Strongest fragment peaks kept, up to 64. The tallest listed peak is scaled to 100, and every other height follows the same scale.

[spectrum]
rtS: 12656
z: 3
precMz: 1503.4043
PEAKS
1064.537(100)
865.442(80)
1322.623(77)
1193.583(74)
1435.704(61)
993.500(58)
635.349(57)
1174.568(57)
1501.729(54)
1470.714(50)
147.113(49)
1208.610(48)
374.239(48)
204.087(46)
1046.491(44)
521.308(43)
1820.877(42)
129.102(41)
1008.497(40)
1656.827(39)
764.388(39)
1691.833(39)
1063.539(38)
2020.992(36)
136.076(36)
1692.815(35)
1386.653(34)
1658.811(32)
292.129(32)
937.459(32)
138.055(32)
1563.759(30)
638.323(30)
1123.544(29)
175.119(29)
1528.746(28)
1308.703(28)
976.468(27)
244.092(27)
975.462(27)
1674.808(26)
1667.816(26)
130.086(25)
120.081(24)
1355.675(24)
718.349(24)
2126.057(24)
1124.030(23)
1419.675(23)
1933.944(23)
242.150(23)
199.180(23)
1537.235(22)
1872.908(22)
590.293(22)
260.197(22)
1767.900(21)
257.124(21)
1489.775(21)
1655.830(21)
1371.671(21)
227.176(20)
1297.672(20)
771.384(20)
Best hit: YQGLQQQEAKPDGLVTDSSAELQSLEQQLEEAQTENFNIK isolated at M+1 - likely; else YQGLQQQEAKPDGLVTDSSAELQ[Deamidated]SLEQQLEEAQTENFNIK - long shot
A deamidated peptide is hard to tell from a heavier isotope of the unmodified one.
Measured neutral mass: 4507.191 Da (M+1 peak)
Fragment matches, taking the likeliest candidate: 147.113 (y1), 260.197 (y2), 374.239 (y3), 521.308 (y4), 635.349 (y5), 764.388 (y6), 865.442 (y7), 993.500 (y8), 1064.537 (y9), 1193.583 (y10), 1322.623 (y11), 1435.704 (y12), 1563.759 (y13), 1691.833 (y14), 1820.877 (y15), 1933.944 (y16), 2020.992 (y17), 292.129 (b2), 590.293 (b5), 718.349 (b6), 975.462 (b8), 1046.491 (b9), 1174.568 (b10), 1386.653 (b12), 1655.830 (b15), 1123.544 (b21++), 129.102 (y1-H2O), 130.086 (y1-NH3), 976.468 (y8-NH3), 1674.808 (y14-NH3), 1658.811 (y30-NH3++), 242.150 (int LQ), 244.092 (int EN), 257.124 (int QQ), 120.081 (F immonium), 136.076 (Y immonium), 1656.827 (b15 isotope)

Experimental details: Sample from Homo sapiens. The sample: strain: SUM159; material: cancer cells; resistance: MZ1-resistant; extract: total proteome. Proteolysis was carried out with trypsin. Ion dissociation was performed by HCD.